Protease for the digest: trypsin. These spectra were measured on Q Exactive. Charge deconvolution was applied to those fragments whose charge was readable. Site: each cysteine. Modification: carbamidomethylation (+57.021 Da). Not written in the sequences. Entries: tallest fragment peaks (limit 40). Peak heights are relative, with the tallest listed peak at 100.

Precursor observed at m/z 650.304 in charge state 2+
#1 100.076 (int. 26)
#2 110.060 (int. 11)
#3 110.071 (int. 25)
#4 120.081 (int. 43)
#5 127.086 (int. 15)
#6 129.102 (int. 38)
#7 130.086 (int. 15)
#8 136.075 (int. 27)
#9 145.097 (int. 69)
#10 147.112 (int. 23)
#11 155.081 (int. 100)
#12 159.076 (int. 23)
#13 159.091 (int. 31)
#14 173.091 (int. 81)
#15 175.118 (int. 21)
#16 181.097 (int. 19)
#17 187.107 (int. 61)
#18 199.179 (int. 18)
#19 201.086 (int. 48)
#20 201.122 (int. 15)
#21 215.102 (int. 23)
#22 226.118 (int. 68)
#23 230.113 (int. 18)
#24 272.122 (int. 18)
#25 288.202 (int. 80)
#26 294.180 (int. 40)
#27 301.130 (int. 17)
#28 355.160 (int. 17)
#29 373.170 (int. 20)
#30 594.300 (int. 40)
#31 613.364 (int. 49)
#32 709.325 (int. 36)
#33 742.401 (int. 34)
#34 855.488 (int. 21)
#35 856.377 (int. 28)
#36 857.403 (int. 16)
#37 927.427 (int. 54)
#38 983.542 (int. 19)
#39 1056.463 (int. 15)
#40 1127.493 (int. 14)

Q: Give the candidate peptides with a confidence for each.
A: ATAEAFDGGWFK, confident

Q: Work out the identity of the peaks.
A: immonium F (120.081), y1-18 (129.102), y1-17 (130.086), a2 (145.097), y1 (147.112), b2-18 (155.081), immonium W (159.091), b2 (173.091), internal-AE (201.086), b3-18 (226.118), internal-AEA (272.122), y2 (294.180), internal-GGW (301.130), b4-18 (355.160), b4 (373.170), y5 (594.300), y6 (709.325), y8 (927.427), y9 (1056.463)

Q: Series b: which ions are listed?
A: b2 and b4.

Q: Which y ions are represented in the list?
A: y1, y2, y5, y6, y8 and y9.

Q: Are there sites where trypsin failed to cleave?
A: None were missed.

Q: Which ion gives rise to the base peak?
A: For m/z 155.081, the assignment is b2-18: the first 2 residues (AT), charge 1+ after loss of water.